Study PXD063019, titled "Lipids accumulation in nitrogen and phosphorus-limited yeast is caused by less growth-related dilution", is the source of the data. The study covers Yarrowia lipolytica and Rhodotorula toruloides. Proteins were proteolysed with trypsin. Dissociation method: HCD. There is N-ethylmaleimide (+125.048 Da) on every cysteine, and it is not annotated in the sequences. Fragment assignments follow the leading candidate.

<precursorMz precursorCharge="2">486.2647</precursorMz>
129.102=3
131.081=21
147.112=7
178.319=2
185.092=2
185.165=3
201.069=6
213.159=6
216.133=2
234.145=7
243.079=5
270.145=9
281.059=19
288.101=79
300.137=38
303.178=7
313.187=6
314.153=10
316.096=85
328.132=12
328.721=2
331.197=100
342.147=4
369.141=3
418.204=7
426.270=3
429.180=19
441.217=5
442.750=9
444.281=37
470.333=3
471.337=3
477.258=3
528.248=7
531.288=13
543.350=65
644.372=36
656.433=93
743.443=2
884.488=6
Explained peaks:
mz,ion
147.11,y1
234.15,y2
331.20,y3
444.28,y4
543.35,y5
656.43,y6
328.72,y6²⁺
884.49,y7
442.75,y7²⁺
316.10,b2
429.18,b3
528.25,b4
129.10,y1-H2O
216.13,y2-H2O
313.19,y3-H2O
426.27,y4-H2O
288.10,a2
477.26,precursor-H2O²⁺
185.09,int(PS)
185.17,int(IV-CO)
213.16,int(IV)
314.15,int(CI-CO)
342.15,int(CI)
Candidates:
1) SCIVLPSK (firm)
Formula: C43H74N10O13S | Monoisotopic mass: 970.5158 Da | Intensity explained: 75% | Order taken from the database: none
Probably co-isolated: CVLLDGAR/2 at m/z 486.25, with y3 303.18, b2 328.13, y4 418.20, b3 441.22, y5 531.29, y6 644.37, y7 743.44